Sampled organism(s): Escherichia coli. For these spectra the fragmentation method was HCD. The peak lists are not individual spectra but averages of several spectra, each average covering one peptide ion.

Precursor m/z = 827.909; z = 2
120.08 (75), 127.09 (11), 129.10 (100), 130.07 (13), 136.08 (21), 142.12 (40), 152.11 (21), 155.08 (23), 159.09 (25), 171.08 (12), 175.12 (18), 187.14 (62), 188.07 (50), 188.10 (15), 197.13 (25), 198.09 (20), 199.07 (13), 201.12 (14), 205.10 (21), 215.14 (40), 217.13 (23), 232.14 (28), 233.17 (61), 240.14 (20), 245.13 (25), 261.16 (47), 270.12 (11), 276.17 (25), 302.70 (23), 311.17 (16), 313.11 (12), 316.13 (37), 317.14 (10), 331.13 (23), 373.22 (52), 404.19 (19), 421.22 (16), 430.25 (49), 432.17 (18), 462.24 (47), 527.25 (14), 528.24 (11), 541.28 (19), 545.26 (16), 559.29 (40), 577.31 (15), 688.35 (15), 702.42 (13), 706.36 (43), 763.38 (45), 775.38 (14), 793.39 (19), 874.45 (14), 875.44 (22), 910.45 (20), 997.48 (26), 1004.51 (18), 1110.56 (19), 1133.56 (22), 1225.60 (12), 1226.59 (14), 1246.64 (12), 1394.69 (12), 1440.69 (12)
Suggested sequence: LTNTDLSFGPFKEW
Confidence in the match: near certain
Theoretical neutral mass: 1653.8039 Da
Backbone bonds with an ion: 9 of 13
Protein's organism: Escherichia coli
Order taken from the database: L1-T2, N3-T4, P10-F11, K12-E13
Annotation:
imm. F: 120.08
int GP-CO: 127.09
int GP: 155.08
imm. W: 159.09
a2+: 187.14
b2-H2O+: 197.13
int LS: 201.12
y1+: 205.10
b2+: 215.14
int PF-CO: 217.13
int PF: 245.13
int FK: 276.17
b3-H2O+: 311.17
int NTD-H2O: 313.11
y2-H2O+: 316.13
int TNT: 317.14
int NTD: 331.13
int PFK: 373.22
int GPFK: 430.25
int TNTD: 432.17
y3+: 462.24
b5-H2O+: 527.25
b5+: 545.26
y5-H2O+: 688.35
y5+: 706.36
y6+: 763.38
y7+: 910.45
y8+: 997.48
y9+: 1110.56
y10+: 1225.60
y10+ isotope: 1226.59
y12+: 1440.69